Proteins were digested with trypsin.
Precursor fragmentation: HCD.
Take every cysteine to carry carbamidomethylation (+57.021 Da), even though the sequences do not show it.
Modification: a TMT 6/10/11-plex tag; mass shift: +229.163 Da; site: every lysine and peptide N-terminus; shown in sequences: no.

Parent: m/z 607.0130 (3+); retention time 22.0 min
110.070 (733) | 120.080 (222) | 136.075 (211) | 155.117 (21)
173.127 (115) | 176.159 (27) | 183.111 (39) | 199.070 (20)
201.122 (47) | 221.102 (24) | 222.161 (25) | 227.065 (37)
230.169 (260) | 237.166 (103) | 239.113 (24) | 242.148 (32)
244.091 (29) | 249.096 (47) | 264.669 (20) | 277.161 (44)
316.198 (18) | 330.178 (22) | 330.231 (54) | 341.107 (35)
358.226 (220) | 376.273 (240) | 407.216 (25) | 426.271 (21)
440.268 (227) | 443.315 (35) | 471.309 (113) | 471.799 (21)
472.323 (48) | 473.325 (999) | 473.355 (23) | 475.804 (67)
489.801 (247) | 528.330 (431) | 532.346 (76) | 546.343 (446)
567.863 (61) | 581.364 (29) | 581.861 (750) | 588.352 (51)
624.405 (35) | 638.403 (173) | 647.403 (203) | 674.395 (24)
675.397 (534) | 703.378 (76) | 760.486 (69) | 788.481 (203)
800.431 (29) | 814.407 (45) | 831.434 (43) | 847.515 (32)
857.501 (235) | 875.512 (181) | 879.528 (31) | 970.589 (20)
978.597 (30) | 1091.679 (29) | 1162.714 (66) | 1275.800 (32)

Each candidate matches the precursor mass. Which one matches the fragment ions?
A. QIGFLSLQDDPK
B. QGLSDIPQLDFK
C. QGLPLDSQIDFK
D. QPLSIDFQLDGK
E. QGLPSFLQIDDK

QIGFLSLQDDPK, listed as A.

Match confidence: 99%
Interpreted peaks:
  120.080 imm F
  173.127 internal-LS-CO
  183.111 internal-LS-H2O
  201.122 internal-LS
  230.169 tag ion
  237.166 y2++
  242.148 internal-LQ
  244.091 internal-QD
  330.231 a1+
  358.226 b1+
  376.273 y1+
  407.216 y5-H2O++
  443.315 a2+
  471.309 b2+
  473.325 y2+
  528.330 b3+
  588.352 y3+
  647.403 a4+
  675.397 b4+
  703.378 y4+
  760.486 a5+
  788.481 b5+
  814.407 y5-NH3+
  831.434 y5+
  847.515 a6+
  857.501 b6-H2O+
  875.512 b6+
  970.589 b7-H2O+